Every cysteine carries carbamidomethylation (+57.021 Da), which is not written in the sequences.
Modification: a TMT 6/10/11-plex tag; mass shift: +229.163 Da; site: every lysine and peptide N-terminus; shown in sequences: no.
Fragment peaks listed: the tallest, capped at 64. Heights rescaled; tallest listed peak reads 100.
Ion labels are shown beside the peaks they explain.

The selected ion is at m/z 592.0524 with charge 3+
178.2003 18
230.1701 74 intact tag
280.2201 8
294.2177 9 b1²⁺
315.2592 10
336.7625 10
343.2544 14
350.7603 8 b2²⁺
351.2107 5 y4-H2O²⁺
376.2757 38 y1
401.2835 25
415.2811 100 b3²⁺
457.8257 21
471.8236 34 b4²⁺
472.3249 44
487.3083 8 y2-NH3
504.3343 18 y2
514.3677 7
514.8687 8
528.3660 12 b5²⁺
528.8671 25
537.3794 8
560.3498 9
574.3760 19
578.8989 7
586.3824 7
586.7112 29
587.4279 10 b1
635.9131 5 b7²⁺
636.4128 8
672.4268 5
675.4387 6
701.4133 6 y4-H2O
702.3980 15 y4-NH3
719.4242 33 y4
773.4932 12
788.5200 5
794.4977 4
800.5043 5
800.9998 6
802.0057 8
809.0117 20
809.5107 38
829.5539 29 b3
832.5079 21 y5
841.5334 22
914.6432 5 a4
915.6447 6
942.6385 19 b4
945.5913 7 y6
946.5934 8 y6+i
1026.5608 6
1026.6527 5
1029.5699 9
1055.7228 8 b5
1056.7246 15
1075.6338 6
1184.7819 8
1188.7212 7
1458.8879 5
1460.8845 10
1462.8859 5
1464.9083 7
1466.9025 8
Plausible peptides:
1. KLEIIQSQK (confidence 99%)
Modified residues: only the fixed ones
Molecular formula: C72[13C]12H147N16[15N]3O21
Calculated mass: 1773.1333 Da
Matched intensity: 48%
Protein's organism: Mus musculus

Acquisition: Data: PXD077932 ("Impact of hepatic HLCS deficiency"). Source organism: Mus musculus. The sample: run type: fraction series; material: liver; genotype: Hlcs floxed; time: 24 h fasted; tmt mix: eGFP-injected control and iCre-injected Hlcs liver knockout; fraction: 12. Protease used: trypsin. The spectra come from Orbitrap Fusion Lumos, and fragmentation was by HCD.